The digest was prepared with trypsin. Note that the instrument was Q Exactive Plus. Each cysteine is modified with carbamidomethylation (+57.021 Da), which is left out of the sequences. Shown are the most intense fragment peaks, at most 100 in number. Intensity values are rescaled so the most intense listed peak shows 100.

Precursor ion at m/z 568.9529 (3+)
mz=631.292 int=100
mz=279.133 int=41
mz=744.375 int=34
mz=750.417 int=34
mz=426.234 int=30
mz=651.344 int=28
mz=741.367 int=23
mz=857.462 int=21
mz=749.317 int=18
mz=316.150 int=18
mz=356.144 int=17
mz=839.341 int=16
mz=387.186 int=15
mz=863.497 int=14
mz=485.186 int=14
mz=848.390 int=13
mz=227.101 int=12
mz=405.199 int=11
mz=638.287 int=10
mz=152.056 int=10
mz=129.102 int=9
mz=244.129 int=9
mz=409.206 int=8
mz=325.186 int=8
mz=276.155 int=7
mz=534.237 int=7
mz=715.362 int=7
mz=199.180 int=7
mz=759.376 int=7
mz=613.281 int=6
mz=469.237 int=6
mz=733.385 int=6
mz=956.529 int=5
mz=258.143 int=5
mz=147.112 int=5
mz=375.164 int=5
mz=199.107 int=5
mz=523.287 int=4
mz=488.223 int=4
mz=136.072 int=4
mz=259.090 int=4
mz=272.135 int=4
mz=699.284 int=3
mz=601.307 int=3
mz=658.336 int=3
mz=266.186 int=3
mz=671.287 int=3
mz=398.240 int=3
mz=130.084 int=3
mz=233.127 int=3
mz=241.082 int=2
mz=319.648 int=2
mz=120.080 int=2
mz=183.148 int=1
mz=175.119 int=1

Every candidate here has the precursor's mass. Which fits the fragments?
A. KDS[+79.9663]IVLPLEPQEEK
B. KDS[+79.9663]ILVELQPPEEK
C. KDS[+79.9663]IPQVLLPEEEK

Answer C: KDS[+79.9663]IPQVLLPEEEK. Totals of matched b and y ions: 5 for A, 5 for B and 13 for C.

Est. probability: 0.99
Fragment assignments:
129.10: y1-H2O
130.08: y1-NH3
147.11: y1
227.10: b2-NH3
241.08: EE-H2O internal
244.13: b2
258.14: y2-H2O
259.09: EE internal
276.16: y2
316.15: y5++
325.19: PQV internal
356.14: PEE internal
375.16: b6++
387.19: y3-H2O
405.20: y3
426.23: b4-H3PO4
485.19: PEEE internal
523.29: b5-H3PO4
534.24: y4
613.28: y5-H2O
631.29: y5
651.34: b6-H3PO4
744.38: y6
749.32: b6
750.42: b7-H3PO4
848.39: b7
857.46: y7
863.50: b8-H3PO4
956.53: y8